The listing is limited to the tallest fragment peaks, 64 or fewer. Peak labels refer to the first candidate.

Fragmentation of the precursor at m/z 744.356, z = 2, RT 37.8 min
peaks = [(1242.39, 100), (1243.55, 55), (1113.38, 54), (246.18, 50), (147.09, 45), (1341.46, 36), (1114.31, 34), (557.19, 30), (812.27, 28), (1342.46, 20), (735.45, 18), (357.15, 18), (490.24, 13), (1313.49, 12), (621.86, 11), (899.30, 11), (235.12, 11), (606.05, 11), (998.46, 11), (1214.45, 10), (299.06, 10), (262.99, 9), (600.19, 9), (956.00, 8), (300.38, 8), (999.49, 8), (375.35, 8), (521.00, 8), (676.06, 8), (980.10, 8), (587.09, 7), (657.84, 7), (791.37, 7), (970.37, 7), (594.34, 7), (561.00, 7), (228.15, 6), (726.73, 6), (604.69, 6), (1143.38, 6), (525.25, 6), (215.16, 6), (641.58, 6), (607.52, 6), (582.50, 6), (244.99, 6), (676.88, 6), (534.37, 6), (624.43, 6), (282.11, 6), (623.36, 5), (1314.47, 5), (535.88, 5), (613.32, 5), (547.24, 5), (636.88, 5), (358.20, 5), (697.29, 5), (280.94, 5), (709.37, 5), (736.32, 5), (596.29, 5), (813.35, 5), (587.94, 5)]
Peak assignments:
147.09 → y1
246.18 → y2
490.24 → y4
791.37 → y7
262.99 → b2
697.29 → b5
812.27 → b6
899.30 → b7
998.46 → b8
1113.38 → b9
557.19 → b9++
1242.39 → b10
621.86 → b10++
1341.46 → b11
228.15 → y2-H2O
357.15 → y3-H2O
244.99 → b2-H2O
235.12 → a2
970.37 → a8
1214.45 → a10
1313.49 → a11
735.45 → prec-H2O++
813.35 → b6 iso1
999.49 → b8 iso1
1114.31 → b9 iso1
1243.55 → b10 iso1
1342.46 → b11 iso1
Putative IDs: {"VYYRDDSVDEVK": "99%"}
Modifications: none
Elemental formula: C65H98N16O24
Explained intensity: 72%
Cleavages seen: 8 of 11
Source protein: Uncharacterized protein (HMPREF0389_01239, D6GT02)
Position in protein: 88-99
Species: Filifactor alocis
Neutral mass: 1486.697 Da

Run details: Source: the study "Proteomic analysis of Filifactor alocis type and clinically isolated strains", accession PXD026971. organism=Filifactor alocis. Conditions of this sample: material: cells; medium: fastidious anaerobe agar; time: 3 days; extract: tryptic digest (PreOmics iST). Protease: trypsin. The spectra come from Orbitrap Fusion, and fragmentation was by HCD. Fragment tolerance: 0.5 m/z.